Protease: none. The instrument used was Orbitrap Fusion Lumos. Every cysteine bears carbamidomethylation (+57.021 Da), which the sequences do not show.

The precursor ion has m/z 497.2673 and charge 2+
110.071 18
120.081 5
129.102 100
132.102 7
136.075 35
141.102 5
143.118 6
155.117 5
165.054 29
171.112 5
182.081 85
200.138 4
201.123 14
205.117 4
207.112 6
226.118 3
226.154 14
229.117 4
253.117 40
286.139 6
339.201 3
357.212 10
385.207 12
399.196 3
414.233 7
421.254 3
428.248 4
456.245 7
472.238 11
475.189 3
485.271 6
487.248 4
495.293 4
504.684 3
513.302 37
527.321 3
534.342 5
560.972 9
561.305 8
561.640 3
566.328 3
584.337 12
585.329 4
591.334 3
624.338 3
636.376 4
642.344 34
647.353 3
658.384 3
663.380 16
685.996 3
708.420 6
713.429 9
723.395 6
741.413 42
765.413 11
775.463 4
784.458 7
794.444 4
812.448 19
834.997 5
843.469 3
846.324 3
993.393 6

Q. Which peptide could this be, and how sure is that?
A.
  DLKDLGVAY 99%

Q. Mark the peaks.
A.
imm Y: 136.075
int LG-28: 143.118
int LG: 171.112
y(1): 182.081
a(2): 201.123
b(2): 229.117
y(2): 253.117
int DLG: 286.139
b(3)-18: 339.201
b(3): 357.212
int DLGV: 385.207
int KDLG: 414.233
b(4): 472.238
b(5): 585.329
b(6)-18: 624.338
b(6): 642.344
b(7)-18: 723.395
b(7): 741.413
y(7): 765.413
a(8): 784.458
b(8)-18: 794.444
b(8): 812.448

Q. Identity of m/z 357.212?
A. The peak at m/z 357.212 comes from b(3), that is, the first 3 residues (DLK), charge 1+.